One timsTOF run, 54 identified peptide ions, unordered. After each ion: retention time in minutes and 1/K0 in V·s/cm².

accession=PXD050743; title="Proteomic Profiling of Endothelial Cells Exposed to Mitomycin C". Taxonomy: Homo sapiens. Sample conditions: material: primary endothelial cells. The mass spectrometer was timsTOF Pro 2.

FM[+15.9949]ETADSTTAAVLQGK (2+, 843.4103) RT 25.3 min; 1/K0 = 1.076
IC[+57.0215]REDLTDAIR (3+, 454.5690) RT 20.9 min; 1/K0 = 0.769
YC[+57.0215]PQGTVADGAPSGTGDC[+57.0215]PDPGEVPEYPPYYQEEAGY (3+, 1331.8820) RT 43.3 min; 1/K0 = 1.163
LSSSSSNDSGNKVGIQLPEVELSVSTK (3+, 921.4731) RT 46.0 min; 1/K0 = 0.973
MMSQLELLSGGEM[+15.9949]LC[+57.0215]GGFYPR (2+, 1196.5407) RT 55.9 min; 1/K0 = 1.287
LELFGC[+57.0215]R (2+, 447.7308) RT 30.6 min; 1/K0 = 0.798
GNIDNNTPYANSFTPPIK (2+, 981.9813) RT 36.4 min; 1/K0 = 1.142
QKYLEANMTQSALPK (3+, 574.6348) RT 23.9 min; 1/K0 = 0.832
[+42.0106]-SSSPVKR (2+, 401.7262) RT 6.5 min; 1/K0 = 0.776
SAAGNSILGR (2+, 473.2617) RT 14.5 min; 1/K0 = 0.811
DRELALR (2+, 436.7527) RT 11.9 min; 1/K0 = 0.795
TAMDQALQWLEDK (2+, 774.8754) RT 55.1 min; 1/K0 = 1.024
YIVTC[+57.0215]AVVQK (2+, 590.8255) RT 22.1 min; 1/K0 = 0.905
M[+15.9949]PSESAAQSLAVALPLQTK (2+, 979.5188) RT 45.9 min; 1/K0 = 1.149
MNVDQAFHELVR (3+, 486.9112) RT 43.2 min; 1/K0 = 0.816
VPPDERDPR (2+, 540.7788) RT 6.1 min; 1/K0 = 0.879
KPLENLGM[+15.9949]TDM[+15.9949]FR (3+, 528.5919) RT 20.8 min; 1/K0 = 0.783
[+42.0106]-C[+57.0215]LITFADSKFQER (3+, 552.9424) RT 28.6 min; 1/K0 = 0.878
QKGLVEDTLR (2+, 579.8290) RT 15.3 min; 1/K0 = 0.917
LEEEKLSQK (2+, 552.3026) RT 7.9 min; 1/K0 = 0.873
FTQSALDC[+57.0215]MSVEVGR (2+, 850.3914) RT 35.5 min; 1/K0 = 1.068
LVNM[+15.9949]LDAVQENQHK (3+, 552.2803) RT 16.3 min; 1/K0 = 0.858
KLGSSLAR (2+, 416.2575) RT 8.1 min; 1/K0 = 0.797
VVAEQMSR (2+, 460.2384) RT 8.6 min; 1/K0 = 0.802
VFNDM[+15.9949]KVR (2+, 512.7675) RT 8.5 min; 1/K0 = 0.878
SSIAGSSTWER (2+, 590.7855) RT 15.8 min; 1/K0 = 0.900
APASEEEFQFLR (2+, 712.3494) RT 39.0 min; 1/K0 = 0.977
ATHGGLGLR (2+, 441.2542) RT 9.7 min; 1/K0 = 0.832
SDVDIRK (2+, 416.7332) RT 6.9 min; 1/K0 = 0.775
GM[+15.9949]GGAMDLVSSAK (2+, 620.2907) RT 21.4 min; 1/K0 = 0.925
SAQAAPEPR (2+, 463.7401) RT 6.7 min; 1/K0 = 0.790
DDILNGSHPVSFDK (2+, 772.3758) RT 27.1 min; 1/K0 = 1.069
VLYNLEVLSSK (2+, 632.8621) RT 41.2 min; 1/K0 = 0.978
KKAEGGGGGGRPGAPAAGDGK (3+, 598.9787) RT 5.5 min; 1/K0 = 0.852
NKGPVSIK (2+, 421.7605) RT 8.0 min; 1/K0 = 0.804
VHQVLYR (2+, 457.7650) RT 9.6 min; 1/K0 = 0.807
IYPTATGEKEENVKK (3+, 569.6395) RT 8.7 min; 1/K0 = 0.844
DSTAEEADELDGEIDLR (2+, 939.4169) RT 36.5 min; 1/K0 = 1.113
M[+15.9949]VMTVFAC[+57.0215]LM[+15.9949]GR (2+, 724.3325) RT 45.1 min; 1/K0 = 0.990
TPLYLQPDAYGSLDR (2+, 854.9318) RT 40.5 min; 1/K0 = 1.084
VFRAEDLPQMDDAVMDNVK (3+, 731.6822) RT 41.5 min; 1/K0 = 0.901
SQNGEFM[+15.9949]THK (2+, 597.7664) RT 6.4 min; 1/K0 = 0.901
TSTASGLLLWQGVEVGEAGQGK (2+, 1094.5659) RT 52.5 min; 1/K0 = 1.209
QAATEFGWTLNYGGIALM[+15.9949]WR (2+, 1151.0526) RT 60.6 min; 1/K0 = 1.250
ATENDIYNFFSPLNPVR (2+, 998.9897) RT 58.8 min; 1/K0 = 1.150
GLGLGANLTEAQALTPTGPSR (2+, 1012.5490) RT 44.3 min; 1/K0 = 1.190
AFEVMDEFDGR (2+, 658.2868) RT 39.4 min; 1/K0 = 0.955
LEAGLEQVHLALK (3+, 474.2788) RT 37.2 min; 1/K0 = 0.803
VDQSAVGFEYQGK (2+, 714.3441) RT 20.4 min; 1/K0 = 0.971
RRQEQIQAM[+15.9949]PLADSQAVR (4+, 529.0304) RT 14.8 min; 1/K0 = 0.845
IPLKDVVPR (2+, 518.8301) RT 22.6 min; 1/K0 = 0.880
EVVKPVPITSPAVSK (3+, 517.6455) RT 24.1 min; 1/K0 = 0.886
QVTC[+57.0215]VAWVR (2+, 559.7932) RT 25.9 min; 1/K0 = 0.886
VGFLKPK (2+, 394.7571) RT 14.1 min; 1/K0 = 0.778